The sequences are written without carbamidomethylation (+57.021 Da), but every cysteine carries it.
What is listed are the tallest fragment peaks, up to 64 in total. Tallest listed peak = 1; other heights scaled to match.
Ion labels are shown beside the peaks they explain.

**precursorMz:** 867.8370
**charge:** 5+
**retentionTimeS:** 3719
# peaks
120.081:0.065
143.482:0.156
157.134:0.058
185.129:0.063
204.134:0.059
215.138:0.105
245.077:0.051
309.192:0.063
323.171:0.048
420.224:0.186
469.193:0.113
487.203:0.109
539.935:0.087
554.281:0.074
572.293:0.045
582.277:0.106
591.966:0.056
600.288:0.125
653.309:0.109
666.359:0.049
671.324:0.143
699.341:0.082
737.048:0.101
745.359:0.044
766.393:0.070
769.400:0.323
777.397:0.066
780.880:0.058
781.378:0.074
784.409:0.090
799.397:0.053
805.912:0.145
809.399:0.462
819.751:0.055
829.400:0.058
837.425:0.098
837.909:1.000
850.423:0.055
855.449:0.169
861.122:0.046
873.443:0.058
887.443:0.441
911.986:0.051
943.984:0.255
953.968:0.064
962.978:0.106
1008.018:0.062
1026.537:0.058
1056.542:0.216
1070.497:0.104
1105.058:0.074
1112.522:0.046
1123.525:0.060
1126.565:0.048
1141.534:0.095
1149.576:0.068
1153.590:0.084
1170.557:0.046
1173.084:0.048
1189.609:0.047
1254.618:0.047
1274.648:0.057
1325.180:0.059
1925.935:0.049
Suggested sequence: unknown
Precursor neutral mass: 4334.149 Da

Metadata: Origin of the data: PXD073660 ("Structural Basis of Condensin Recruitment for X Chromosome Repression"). Sample source (organism): Caenorhabditis elegans. Experimental condition: treatment: BS3 cross-linking; dose: 0.5 mM BS3; extract: in-gel trypsin digest of cross-linked bands. Proteolysis: trypsin. The data come from Orbitrap Ascend.